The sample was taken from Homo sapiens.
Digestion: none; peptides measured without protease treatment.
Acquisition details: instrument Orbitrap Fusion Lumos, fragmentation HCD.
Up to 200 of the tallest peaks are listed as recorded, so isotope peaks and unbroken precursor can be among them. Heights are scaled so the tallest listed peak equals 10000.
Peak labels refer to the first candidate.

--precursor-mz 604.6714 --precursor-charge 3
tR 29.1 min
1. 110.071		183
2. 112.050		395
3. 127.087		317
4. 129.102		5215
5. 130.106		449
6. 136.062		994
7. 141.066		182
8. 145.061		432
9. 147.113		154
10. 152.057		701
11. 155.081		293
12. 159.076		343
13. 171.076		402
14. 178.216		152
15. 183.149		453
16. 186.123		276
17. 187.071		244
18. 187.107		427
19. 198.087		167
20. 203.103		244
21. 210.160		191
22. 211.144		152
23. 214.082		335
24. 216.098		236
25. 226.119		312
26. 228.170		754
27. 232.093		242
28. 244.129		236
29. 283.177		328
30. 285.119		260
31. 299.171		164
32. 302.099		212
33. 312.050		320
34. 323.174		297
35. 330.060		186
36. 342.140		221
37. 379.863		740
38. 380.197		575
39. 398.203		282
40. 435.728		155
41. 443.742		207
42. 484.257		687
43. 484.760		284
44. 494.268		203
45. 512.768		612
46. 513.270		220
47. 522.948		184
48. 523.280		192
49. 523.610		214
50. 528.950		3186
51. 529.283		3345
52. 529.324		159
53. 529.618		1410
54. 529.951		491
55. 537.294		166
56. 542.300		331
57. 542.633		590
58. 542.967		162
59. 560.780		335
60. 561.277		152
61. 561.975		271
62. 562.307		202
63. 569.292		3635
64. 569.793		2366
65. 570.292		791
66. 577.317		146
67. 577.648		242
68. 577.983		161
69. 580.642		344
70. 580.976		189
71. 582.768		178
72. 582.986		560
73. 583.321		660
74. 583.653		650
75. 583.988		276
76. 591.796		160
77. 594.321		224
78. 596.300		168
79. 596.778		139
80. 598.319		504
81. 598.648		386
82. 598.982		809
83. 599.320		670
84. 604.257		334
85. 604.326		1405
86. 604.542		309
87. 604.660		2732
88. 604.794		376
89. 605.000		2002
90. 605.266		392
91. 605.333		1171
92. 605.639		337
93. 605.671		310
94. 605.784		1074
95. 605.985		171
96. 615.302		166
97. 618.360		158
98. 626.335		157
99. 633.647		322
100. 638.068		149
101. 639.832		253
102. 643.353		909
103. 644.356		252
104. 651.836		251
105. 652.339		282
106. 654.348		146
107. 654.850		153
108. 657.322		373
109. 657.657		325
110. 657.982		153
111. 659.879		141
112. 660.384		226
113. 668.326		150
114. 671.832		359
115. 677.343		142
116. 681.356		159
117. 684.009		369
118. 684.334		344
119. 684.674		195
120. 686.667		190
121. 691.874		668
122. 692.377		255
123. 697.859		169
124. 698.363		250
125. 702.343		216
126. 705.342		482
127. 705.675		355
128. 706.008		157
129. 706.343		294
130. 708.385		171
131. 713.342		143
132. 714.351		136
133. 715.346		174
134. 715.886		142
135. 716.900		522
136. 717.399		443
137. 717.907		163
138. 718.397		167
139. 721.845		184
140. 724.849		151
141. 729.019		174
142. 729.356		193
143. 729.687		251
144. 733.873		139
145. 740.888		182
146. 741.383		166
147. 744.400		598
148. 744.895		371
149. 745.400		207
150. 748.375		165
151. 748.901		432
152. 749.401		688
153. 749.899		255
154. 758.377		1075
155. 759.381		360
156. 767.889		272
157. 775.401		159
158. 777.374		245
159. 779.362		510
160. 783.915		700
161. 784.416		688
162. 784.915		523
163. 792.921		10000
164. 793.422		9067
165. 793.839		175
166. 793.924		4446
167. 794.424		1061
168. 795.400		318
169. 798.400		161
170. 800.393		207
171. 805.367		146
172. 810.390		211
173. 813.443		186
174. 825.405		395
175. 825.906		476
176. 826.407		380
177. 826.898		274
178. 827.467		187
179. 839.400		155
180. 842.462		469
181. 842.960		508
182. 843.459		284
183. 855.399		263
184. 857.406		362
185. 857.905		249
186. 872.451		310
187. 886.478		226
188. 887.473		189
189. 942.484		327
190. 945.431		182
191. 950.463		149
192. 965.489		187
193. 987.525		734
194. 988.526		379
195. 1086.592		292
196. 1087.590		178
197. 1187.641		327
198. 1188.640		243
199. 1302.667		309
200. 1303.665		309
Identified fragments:
203.103  y2 +PS
643.353  y6
758.377  y7 +D
886.478  y8 +K
443.742  y8++
987.525  y9 +T
494.268  y9++
1086.592  y10 +V
1187.641  y11 +T
594.321  y11++
1302.667  y12 +D
651.836  y12++
715.886  y13++ +K
744.400  y14++ +G
792.921  y15++ +P
528.950  y15+++
842.462  y16++ +V
561.975  y16+++
228.170  b2 +KV
626.335  y6-NH3
783.915  y15-H2O++
210.160  b2-H2O
211.144  b2-NH3
283.177  int. PGK
398.203  int. PGKD
598.319  int. PGKDTV
529.283  y15+++ isotope
529.618  y15+++ 2nd isotope
529.951  y15+++ 3rd isotope
562.307  y16+++ isotope
644.356  y6 isotope
652.339  y12++ isotope
744.895  y14++ isotope
745.400  y14++ 2nd isotope
759.381  y7 isotope
784.416  y15-H2O++ isotope
784.915  y15-H2O++ 2nd isotope
793.422  y15++ isotope
793.924  y15++ 2nd isotope
794.424  y15++ 3rd isotope
842.960  y16++ isotope
843.459  y16++ 2nd isotope
988.526  y9 isotope
1087.590  y10 isotope
1188.640  y11 isotope
1303.665  y12 isotope
ID: KVPGKDTVTKDNGIRPS (0.99)
Mods: none
Formula: C77H134N24O26
Calculated monoisotopic mass: 1810.9901 Da
Precursor mass error: +1.2 ppm
Source protein: Trifunctional enzyme subunit beta, mitochondrial (HADHB, P55084)
Organism: Homo sapiens
Stretches of unproven order: N12-R15, P16-S17